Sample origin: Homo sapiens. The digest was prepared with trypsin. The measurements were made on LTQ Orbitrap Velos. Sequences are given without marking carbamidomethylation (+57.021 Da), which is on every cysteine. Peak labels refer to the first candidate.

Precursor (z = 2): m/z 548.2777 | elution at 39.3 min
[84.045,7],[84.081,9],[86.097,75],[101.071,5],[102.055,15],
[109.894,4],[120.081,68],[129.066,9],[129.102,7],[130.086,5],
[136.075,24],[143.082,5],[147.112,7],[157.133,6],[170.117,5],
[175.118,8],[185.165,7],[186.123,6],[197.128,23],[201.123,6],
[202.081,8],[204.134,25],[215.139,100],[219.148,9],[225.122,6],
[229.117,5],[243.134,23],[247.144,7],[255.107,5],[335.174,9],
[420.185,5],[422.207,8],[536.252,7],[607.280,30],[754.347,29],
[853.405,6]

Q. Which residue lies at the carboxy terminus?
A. Lysine, symbol K.

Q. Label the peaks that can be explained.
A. a2+ (215.14), imm L/I (86.10), imm F (120.08), y6+ (607.28), y7+ (754.35), y2+ (204.13), b2+ (243.13), a1+ (102.06), y3+ (335.17), int(VF-CO) (219.15), imm K-NH3 (84.08), y4+ (422.21), int(NS) (202.08), y5+ (536.25), imm E-H2O (84.05), y1+ (147.11), int(VF) (247.14), y1-H2O+ (129.10), y2-H2O+ (186.12), b2-H2O+ (225.12), y1-NH3+ (130.09), int(FANS) (420.19)

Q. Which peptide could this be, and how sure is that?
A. EIVFANSMGK - near certain, 99%

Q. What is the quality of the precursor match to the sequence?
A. theoretical_mz=548.2788; error=-2.0 ppm.